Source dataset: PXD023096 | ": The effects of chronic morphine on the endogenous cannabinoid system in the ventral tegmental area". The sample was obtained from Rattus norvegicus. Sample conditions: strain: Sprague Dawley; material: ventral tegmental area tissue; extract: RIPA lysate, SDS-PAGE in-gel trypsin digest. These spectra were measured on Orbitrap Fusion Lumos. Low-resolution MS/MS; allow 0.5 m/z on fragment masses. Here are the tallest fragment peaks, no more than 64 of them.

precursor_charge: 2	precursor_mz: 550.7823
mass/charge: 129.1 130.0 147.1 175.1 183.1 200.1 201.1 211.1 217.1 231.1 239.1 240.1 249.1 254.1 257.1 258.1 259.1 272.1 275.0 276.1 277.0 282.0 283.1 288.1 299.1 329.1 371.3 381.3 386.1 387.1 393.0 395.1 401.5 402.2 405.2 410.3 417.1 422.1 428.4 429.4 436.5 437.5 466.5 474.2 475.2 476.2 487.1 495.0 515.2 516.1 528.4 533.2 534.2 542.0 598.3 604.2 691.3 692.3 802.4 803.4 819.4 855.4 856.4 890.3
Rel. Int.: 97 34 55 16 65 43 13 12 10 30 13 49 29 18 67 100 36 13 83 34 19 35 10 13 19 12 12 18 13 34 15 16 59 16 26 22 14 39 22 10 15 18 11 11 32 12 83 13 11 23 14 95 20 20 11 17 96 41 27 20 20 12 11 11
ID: (-nh3)-QVAQSEAEKK
Est. probability: 99%
Mods: ammonia loss on the N-terminus
Formula: C46H77N13O18
Monoisotopic mass: 1099.5510 Da
Backbone bonds with an ion: 7 of 9
Source protein: Zinc finger CCCH domain-containing protein 15 (Zc3h15, Q6U6G5)
Location: 59-68
Precursor neutral mass: 1099.550 Da
Order taken from the database: Q1-V2, A7-E8
Assigned peaks: 147.1 y1 | 275.0 y2 | 475.2 y4 | 604.2 y5 | 691.3 y6 | 819.4 y7 | 890.3 y8 | 211.1 b2 | 282.0 b3 | 257.1 y2-H2O | 386.1 y3-H2O | 393.0 b4-NH3 | 183.1 a2 | 254.1 a3 | 410.3 y7++ or b4 | 476.2 y4 13C | 692.3 y6 13C